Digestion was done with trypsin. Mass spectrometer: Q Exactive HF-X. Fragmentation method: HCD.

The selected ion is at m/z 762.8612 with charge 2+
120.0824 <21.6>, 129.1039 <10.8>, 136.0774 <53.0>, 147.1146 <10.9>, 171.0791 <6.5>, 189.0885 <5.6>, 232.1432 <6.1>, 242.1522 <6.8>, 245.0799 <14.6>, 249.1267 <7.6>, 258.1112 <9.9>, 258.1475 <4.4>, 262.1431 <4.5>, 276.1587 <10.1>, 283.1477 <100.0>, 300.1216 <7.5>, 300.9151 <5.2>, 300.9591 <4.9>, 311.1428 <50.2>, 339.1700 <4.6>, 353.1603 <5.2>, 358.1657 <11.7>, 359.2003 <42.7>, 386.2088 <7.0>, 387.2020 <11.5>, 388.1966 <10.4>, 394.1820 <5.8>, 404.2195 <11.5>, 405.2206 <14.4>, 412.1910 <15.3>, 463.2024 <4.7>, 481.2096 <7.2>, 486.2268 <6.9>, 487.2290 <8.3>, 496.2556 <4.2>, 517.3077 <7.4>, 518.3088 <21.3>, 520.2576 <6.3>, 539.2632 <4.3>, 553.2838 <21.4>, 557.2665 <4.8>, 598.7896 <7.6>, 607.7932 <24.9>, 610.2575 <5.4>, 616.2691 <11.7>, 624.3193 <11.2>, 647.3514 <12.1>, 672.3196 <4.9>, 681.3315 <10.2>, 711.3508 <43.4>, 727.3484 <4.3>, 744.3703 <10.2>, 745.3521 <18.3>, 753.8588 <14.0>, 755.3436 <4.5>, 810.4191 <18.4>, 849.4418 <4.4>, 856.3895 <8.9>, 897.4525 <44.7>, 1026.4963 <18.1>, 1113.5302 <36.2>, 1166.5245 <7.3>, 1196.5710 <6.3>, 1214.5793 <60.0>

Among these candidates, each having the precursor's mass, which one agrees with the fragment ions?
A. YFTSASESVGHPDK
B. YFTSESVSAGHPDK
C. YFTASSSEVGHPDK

Option B. Matched b and y fragment ions: 13 for A, 17 for B and 12 for C.

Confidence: very high
Fragment annotation:
* 147.1146 = y1
* 262.1431 = y2
* 359.2003 = y3
* 496.2556 = y4
* 553.2838 = y5
* 624.3193 = y6
* 711.3508 = y7
* 810.4191 = y8
* 897.4525 = y9
* 1026.4963 = y10
* 1113.5302 = y11
* 557.2665 = y11++
* 1214.5793 = y12
* 607.7932 = y12++
* 681.3315 = y13++
* 311.1428 = b2
* 412.1910 = b3
* 1166.5245 = b11
* 129.1039 = y1-H2O
* 1196.5710 = y12-H2O
* 598.7896 = y12-H2O++
* 672.3196 = y13-H2O++
* 394.1820 = b3-H2O
* 481.2096 = b4-H2O
* 610.2575 = b5-H2O
* 283.1477 = a2
* 753.8588 = prec-H2O++
* 171.0791 = int. TS-H2O
* 189.0885 = int. TS
* 249.1267 = int. FT
* 258.1475 = int. VSA
* 353.1603 = int. SAGH
* 120.0824 = immonium F
* 136.0774 = immonium Y